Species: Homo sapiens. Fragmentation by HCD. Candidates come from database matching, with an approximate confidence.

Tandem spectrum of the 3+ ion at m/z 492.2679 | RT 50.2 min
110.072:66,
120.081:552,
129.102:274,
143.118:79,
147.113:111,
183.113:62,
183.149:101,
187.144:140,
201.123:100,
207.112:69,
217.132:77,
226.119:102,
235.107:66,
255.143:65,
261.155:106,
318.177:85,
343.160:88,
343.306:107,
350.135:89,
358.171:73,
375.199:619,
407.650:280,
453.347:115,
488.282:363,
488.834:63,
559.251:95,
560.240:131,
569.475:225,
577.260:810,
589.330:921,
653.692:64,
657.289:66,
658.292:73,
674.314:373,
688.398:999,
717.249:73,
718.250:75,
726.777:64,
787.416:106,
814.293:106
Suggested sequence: FSDLNPLVTLGGNK, almost certain
Chemical formula: C66H107N17O21; Monoisotopic mass: 1473.7827 Da; Mass error: -0.6 ppm; Cleavages seen: 11 of 13; Protein: NAD-capped RNA hydrolase NUDT12 (NUDT12, Q9BQG2); Location: 153-166; Precursor neutral mass: 1473.782 Da
Matched peaks: 147.113 (y1) | 261.155 (y2) | 318.177 (y3) | 375.199 (y4) | 488.282 (y5) | 589.330 (y6) | 688.398 (y7) | 235.107 (b2) | 350.135 (b3) | 577.260 (b5) | 674.314 (b6) | 129.102 (y1-H2O) | 358.171 (y4-NH3) | 559.251 (b5-H2O) | 560.240 (b5-NH3) | 657.289 (b6-NH3) | 207.112 (a2) | 183.113 (int. VT-H2O) | 201.123 (int. VT) | 343.160 (int. DLN) | 120.081 (immonium F)